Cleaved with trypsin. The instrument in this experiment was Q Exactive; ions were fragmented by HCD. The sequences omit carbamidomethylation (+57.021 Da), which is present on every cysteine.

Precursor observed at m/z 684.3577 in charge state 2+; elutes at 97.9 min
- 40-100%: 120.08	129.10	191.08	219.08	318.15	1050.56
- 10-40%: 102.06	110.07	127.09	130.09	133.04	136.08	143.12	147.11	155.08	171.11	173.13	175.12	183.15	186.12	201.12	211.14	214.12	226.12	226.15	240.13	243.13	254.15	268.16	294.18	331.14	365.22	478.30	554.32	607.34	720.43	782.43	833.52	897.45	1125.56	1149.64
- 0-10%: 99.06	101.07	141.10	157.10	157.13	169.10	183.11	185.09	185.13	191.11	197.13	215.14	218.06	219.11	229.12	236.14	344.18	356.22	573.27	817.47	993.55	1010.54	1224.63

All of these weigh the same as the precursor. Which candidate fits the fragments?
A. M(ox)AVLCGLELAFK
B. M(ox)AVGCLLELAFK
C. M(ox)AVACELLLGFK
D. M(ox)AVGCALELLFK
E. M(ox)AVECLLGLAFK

Option B, M(ox)AVGCLLELAFK. Tally of matched b and y ions: 10 for A, 12 for B, 6 for C, 8 for D and 8 for E.

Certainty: secure
Interpreted peaks: 191.08 = a2+, 219.08 = b2+, 120.08 = immonium F, 318.15 = b3+, 129.10 = y1-H2O+, 1050.56 = y9+, 147.11 = y1+, 254.15 = b3-CH4SO+, 294.18 = y2+, 478.30 = y4+, 365.22 = y3+, 331.14 = internal GCL, 102.06 = immonium E, 130.09 = y1-NH3+, 155.08 = b2-CH4SO+, 143.12 = internal AV-CO, 607.34 = y5+, 171.11 = internal AV, 720.43 = y6+, 133.04 = immonium C(cam), 1149.64 = y10+, 243.13 = internal LE, 833.52 = y7+, 215.14 = internal LE-CO, 356.22 = internal LLE, 218.06 = internal GC, 1010.54 = b10-CH4SO+, 219.11 = internal AF, 993.55 = y8+, 185.13 = internal LA, 157.10 = internal VG, 157.13 = internal LA-CO